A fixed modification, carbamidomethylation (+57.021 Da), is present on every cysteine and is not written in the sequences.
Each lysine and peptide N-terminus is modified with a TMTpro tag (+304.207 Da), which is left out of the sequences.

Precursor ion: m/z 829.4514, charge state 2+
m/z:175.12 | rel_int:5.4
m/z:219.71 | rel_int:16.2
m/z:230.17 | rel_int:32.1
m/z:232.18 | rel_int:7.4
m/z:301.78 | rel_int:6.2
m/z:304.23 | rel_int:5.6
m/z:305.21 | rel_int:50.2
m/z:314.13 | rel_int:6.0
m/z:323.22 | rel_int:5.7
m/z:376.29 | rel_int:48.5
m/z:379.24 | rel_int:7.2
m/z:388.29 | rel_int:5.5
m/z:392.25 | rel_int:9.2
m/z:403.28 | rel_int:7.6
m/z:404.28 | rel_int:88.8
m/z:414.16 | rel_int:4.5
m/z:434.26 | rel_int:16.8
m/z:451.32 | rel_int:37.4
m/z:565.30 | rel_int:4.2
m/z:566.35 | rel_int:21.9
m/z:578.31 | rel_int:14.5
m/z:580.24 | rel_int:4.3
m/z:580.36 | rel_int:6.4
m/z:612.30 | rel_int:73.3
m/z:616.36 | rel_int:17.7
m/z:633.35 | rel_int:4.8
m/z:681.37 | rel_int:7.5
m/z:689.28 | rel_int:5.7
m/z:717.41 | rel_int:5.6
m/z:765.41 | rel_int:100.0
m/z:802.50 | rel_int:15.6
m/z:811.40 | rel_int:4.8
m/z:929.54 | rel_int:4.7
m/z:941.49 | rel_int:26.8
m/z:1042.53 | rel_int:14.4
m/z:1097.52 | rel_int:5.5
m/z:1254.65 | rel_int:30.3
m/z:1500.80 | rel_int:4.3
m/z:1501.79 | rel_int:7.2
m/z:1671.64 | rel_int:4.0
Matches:
- VPDTPYDDK [0.99]
Molecular formula: C62[13C]14H118N12[15N]4O24
Theoretical neutral mass: 1656.8856 Da
Mass error: +1.6 ppm
Matched intensity: 44%
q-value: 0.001
Order not shown by the fragments: P2-D3, P5-Y6
Matched peaks:
* 404.28 = b1
* 305.21 = cleaved tag
* 376.29 = a1
* 451.32 = y1
* 941.49 = y5
* 566.35 = y2
* 616.36 = b3
* 1042.53 = y6
* 681.37 = y3
* 314.13 = internal PDT
* 689.28 = internal PDTPYD
* 717.41 = b4

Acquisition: The sample was prepared from Arabidopsis thaliana. Protein cleavage by trypsin. Acquired on Q Exactive HF with HCD.